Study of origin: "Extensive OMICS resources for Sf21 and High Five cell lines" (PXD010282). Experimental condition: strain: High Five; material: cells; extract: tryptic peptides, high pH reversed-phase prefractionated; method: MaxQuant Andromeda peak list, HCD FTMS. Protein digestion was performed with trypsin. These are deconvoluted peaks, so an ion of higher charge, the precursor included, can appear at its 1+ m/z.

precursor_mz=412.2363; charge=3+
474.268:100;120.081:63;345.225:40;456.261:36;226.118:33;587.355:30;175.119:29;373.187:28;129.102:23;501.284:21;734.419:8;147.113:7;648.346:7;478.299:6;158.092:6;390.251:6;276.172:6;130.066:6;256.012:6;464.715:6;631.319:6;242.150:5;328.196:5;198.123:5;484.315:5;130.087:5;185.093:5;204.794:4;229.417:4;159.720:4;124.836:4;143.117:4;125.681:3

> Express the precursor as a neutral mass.
Result 1233.687 Da; calc: (m/z − 1.00728) × 3.

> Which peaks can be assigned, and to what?
y1 +R (175.119) | y3 +GI (345.225) | y4 +E (474.268) | y5 +L (587.355) | y6 +F (734.419) | b2 +KF (276.172) | b4 +PQ (501.284) | b5 +F (648.346) | y1-17 (158.092) | y3-17 (328.196) | y4-18 (456.261) | b5-17 (631.319) | PQ-28 internal (198.123) | PQ internal (226.118) | FPQ internal (373.187) | imm. F (120.081)

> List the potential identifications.
KFPQFLEGIR (confidence 99%)